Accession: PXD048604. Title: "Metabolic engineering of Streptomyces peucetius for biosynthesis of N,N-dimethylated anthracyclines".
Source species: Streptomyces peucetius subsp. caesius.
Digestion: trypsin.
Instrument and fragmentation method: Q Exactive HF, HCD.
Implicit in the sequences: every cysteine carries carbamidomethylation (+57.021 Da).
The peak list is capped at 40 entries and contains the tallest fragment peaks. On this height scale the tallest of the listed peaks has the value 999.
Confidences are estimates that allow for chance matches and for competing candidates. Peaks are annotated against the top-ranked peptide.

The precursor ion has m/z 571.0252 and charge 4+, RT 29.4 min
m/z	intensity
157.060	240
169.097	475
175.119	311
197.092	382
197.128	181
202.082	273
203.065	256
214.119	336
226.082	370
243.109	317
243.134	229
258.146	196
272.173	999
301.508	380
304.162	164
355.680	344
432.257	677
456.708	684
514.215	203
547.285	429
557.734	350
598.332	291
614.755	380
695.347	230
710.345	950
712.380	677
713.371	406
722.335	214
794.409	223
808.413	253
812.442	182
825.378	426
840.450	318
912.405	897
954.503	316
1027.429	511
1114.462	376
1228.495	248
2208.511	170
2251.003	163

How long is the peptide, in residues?
19 residues.

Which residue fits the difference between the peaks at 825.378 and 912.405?
A residue mass of 87.032, that of serine (S), matches the observed gap of 87.027.

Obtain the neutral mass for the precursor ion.
With 1.00728 as the proton mass, (m/z − 1.00728) × 4 = 2280.072 Da.

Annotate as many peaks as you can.
432.257 is y3 | 547.285 is y4 | 710.345 is y5 | 355.680 is y5²⁺ | 825.378 is y6 | 912.405 is y7 | 456.708 is y7²⁺ | 1027.429 is y8 | 514.215 is y8²⁺ | 1114.462 is y9 | 557.734 is y9²⁺ | 1228.495 is y10 | 614.755 is y10²⁺ | 214.119 is b2 | 258.146 is y2-H2O | 197.092 is b2-NH3 | 794.409 is b7-NH3 | 202.082 is int(NS) | 203.065 is int(SD) | 243.109 is int(NQ) | 243.134 is int(EI)

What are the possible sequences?
#1 VNQIRAEIENSDSDYDREK (confident)

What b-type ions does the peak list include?
b2.

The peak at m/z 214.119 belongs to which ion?
Ion b2 is the peak at m/z 214.119: the first 2 residues (VN), charge 1+.

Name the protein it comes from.
Chaperonin GroEL (groL, A0ABY6I7C9), residues 344 to 362.

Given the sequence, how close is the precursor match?
Using the theoretical m/z of 571.0227, one obtains an error of +4.3 ppm.